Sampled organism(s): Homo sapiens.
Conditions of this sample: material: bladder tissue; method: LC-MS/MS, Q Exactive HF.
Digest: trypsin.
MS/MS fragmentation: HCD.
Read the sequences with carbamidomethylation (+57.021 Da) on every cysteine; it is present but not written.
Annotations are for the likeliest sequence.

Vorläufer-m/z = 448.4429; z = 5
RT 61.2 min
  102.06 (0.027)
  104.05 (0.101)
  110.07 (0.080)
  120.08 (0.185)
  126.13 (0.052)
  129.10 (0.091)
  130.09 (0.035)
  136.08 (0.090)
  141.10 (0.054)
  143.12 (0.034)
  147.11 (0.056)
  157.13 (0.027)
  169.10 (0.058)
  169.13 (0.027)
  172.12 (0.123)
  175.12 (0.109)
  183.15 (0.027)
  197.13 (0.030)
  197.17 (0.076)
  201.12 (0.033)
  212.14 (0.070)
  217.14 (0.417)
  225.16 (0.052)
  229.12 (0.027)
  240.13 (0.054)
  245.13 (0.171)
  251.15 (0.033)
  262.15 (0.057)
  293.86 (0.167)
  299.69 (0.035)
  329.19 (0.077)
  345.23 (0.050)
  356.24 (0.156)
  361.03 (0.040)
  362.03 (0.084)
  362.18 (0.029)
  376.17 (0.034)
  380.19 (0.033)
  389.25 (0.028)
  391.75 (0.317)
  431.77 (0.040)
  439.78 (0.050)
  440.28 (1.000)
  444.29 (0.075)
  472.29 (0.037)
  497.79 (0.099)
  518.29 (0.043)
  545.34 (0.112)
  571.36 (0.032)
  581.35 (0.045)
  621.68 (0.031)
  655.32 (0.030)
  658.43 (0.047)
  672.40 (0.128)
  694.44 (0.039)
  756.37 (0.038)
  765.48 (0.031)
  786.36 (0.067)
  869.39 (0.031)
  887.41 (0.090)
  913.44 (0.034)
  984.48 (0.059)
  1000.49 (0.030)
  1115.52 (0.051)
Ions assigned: 175.12 y1 +R; 329.19 y3 +PG; 299.69 y5²⁺ +LR; 356.24 y6²⁺ +L; 391.75 y7²⁺ +A; 440.28 y8²⁺ +P; 293.86 y8³⁺; 497.79 y9²⁺ +D; 621.68 y17³⁺; 245.13 b2 +MI; 376.17 b3 +M; 581.35 y5-NH3; 694.44 y6-NH3; 765.48 y7-NH3; 431.77 y8-NH3²⁺; 217.14 a2; 141.10 PA-CO internal; 169.10 PA internal; 201.12 LD-CO internal; 229.12 LD internal; 104.05 immonium M
Match: MIMATNRPDTLDPALLRPGR (fairly confident)
Molecular formula: C95H164N30O28S2
Precursor error: +0.4 ppm
Intensity explained: 55%
Protein's organism: Homo sapiens
Measured neutral mass: 2237.178 Da
Residues whose order the peaks leave open: M1-I2, A4-L11, L16-R17, P18-G19